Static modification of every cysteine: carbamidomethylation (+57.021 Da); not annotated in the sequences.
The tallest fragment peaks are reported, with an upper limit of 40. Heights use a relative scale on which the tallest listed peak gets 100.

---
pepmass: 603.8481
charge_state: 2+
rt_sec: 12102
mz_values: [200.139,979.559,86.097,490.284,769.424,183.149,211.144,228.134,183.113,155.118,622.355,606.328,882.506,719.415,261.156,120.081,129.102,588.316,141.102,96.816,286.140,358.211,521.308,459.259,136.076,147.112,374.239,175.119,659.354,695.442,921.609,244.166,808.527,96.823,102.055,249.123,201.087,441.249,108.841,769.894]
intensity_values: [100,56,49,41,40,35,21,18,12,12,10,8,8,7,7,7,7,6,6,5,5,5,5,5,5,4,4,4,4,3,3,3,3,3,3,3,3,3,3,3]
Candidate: NIPIFTFINK (prob. 99%)
Formula: C59H91N13O14
Calculated mass: 1205.6808 Da
Bonds covered: 8 of 9
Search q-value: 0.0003
Stretches of unproven order: N1-I2
Marked peaks:
200.139: a(2)
979.559: y(8)
86.097: Imm-L/I
490.284: y(8)++
769.424: y(6)
183.149: IP-CO internal
211.144: IP internal
228.134: b(2)
622.355: y(5)
606.328: PIFTF internal
882.506: y(7)
719.415: PIFTFI internal
261.156: y(2)
120.081: Imm-F
129.102: y(1)-H2O
358.211: PIF internal
521.308: y(4)
459.259: PIFT internal
147.112: y(1)
374.239: y(3)
249.123: FT internal

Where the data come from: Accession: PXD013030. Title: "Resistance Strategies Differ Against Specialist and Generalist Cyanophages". Experimental condition: organism: Synechococcus; treatment: cyanophage infection. Protein cleavage by trypsin. Precursors were fragmented using HCD; instrument: Q Exactive.